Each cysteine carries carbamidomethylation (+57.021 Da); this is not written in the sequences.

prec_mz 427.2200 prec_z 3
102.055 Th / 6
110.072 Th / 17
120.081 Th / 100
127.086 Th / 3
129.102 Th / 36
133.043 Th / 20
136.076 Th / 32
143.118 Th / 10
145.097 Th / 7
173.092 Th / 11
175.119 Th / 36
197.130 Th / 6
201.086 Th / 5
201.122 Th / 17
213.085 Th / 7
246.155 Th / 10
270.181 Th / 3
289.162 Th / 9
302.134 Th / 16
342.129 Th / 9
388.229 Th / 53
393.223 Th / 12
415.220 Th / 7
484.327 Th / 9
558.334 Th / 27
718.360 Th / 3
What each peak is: 175.119: y1; 289.162: y2; 388.229: y3; 558.334: y5; 718.360: y6; 173.092: b2; 302.134: b3; 415.220: b4; 145.097: a2; 201.086: AE internal; 270.181: GIV internal; 102.055: imm(E); 120.081: imm(F); 133.043: imm(C(cam))
What it could be:
1. TAELFCGIVNR - confident
PTMs: only the fixed ones
Mass error: -0.7 ppm
Share of listed intensity explained: 64%
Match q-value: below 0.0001
Protein match: Ribonuclease T (rnt, Q88NW8)
Protein's organism: Pseudomonas putida
Precursor neutral mass: 1278.638 Da

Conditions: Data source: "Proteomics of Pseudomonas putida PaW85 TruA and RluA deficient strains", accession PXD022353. Sample species: Pseudomonas putida KT2440. Conditions of this sample: strain: PaW85 (KT2440 isogenic); material: whole cells; genotype: rluA deletion; medium: M9 glucose + casamino acids; time: mid-log phase. Protease for the digest: trypsin. The data come from LTQ Orbitrap XL.